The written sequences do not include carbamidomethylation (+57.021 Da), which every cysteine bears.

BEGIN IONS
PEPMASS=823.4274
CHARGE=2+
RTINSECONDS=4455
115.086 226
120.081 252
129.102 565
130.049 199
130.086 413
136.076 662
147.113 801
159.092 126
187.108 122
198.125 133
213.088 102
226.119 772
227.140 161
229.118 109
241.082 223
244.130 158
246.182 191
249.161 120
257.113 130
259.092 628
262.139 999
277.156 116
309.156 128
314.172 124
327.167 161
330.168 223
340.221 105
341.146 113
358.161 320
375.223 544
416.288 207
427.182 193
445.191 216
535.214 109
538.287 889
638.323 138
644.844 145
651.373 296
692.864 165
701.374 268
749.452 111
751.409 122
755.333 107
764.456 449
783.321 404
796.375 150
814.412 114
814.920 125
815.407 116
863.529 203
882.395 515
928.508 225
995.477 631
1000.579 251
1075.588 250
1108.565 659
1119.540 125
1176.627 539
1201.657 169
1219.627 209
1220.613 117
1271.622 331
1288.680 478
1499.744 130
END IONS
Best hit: [Formyl]-TEVSSNHVLIYLDK
Estimated probability: 0.75
Alternatives: T[Formyl]EVSSNHVLIYLDK (0.15)
Source protein: Alpha-2-macroglobulin (A2M, P01023)
Taxon: Homo sapiens
Observed mass: 1644.840 Da
Identified fragments for the leading candidate: y1-H2O = 129.102 | b1 = 130.049 | y1-NH3 = 130.086 | Y immonium = 136.076 | y1 = 147.113 | internal VS = 187.108 | internal EV = 229.118 | b2-H2O = 241.082 | y2-H2O = 244.130 | internal IY-CO = 249.161 | b2 = 259.092 | y2 = 262.139 | internal IY = 277.156 | a3 = 330.168 | b3 = 358.161 | y3 = 375.223 | b4-H2O = 427.182 | b4 = 445.191 | y4 = 538.287 | y11(2+) = 644.844 | y5 = 651.373 | b12(2+) = 692.864 | a7 = 755.333 | y6 = 764.456 | b7 = 783.321 | precursor-H2O(2+) = 814.412 | precursor-NH3(2+) = 814.920 | y7 = 863.529 | b8 = 882.395 | b9 = 995.477 | y8 = 1000.579 | b10 = 1108.565 | y10 = 1201.657 | b11 = 1271.622 | y11 = 1288.680 | b13 = 1499.744

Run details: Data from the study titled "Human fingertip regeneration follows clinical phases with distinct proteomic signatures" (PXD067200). The origin of the sample is Homo sapiens. The sample: material: wound fluid; clinical group: fingertip amputation wound; treatment: silicone finger cap. enzyme=trypsin. The peptides were measured on Q Exactive HF.